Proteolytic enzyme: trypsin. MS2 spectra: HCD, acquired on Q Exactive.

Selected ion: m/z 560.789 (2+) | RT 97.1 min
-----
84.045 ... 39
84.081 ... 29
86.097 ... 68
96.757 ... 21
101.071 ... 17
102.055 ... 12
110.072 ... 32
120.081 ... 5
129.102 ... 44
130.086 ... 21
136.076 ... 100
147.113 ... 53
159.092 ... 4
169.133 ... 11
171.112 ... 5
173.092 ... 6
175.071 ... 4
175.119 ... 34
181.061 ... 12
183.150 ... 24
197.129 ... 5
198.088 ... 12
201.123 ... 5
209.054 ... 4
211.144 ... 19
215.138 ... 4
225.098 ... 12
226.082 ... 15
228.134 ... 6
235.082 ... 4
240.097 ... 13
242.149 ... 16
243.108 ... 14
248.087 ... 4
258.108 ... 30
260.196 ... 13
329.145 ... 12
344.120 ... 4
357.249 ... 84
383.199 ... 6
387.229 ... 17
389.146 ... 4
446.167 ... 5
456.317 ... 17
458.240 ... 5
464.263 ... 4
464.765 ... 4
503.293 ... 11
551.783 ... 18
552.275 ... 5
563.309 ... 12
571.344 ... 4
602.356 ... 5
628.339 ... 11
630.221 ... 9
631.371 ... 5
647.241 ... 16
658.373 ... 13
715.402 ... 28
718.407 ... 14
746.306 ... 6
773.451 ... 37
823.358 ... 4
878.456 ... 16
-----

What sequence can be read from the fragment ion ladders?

The precursor at m/z 560.789 with charge 2+ has a neutral mass of 1119.563 Da.

The y ladder begins at 19.018 (water plus a proton) and is read from the C-terminus:
y1 147.113: +128.095 = K
y2 260.196: +113.083 = L/I
y3 357.249: +97.053 = P
y4 456.317: +99.068 = V
y5 571.344: +115.027 = D
y6 658.373: +87.029 = S
y7 715.402: +57.029 = G
y8 878.456: +163.054 = Y
Gap from the last y ion to MH+: 242.11 = a gap that could be E + L/I, or N + Q

These singly charged ions give only part of the sequence: (242.11 Da)YGSDVPLK. Each L may be isoleucine.

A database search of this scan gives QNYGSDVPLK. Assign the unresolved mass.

The gap of 242.11 is QN, calculated 242.102.
The whole peptide comes to 1119.556 Da, against 1119.563 measured.

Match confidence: probable
Matched peaks: imm. Y (136.076), y3 (357.249), imm. L/I (86.097), y1 (147.113), y1-H2O (129.102), imm. Q-NH3 (84.045), imm. K-NH3 (84.081), y7 (715.402), PL-CO internal (183.150), y1-NH3 (130.086), PL internal (211.144), prec-H2O 2+ (551.783), y4 (456.317), a1 (101.071), y8 (878.456), b6-H2O (647.241), b2-NH3 (226.082), b2 (243.108), y2 (260.196), y6 (658.373), b2-H2O (225.098), VP-CO internal (169.133), b7-H2O (746.306), VP internal (197.129), prec-NH3 2+ (552.275), b4-NH3 (446.167), b3-NH3 (389.146), y5 (571.344)